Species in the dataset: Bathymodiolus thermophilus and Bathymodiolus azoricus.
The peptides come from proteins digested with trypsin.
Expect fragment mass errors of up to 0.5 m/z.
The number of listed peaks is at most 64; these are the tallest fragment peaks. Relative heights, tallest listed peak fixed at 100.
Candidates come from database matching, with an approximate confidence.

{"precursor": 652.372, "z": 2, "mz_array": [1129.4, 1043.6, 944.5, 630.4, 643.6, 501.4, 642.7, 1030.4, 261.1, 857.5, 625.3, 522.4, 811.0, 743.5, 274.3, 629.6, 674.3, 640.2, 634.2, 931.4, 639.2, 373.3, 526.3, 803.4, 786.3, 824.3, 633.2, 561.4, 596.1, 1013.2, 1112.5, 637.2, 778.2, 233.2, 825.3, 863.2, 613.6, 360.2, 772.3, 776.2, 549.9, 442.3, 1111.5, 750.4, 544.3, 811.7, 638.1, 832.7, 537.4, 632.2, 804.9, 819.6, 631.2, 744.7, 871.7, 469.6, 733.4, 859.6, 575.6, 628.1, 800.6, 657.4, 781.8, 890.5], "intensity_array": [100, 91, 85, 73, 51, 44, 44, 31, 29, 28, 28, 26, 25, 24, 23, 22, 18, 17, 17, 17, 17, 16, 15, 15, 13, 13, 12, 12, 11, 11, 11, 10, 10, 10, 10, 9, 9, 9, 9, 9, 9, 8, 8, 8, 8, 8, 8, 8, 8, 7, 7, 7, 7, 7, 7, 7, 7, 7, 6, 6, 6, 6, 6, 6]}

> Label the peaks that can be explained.
m/z 274.3: y2
m/z 373.3: y3
m/z 501.4: y4
m/z 630.4: y5
m/z 743.5: y6
m/z 857.5: y7
m/z 944.5: y8
m/z 1043.6: y9
m/z 522.4: y9++
m/z 596.1: y10++
m/z 261.1: b2
m/z 360.2: b3
m/z 561.4: b5
m/z 674.3: b6
m/z 803.4: b7
m/z 931.4: b8
m/z 1030.4: b9
m/z 1129.4: b10
m/z 544.3: b5-NH3
m/z 657.4: b6-NH3
m/z 1111.5: b10-H2O
m/z 1112.5: b10-NH3
m/z 233.2: a2
m/z 643.6: precursor-H2O++
m/z 631.2: y5 isotope

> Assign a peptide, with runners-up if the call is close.
#1 IFVSNLEQVVR (99%)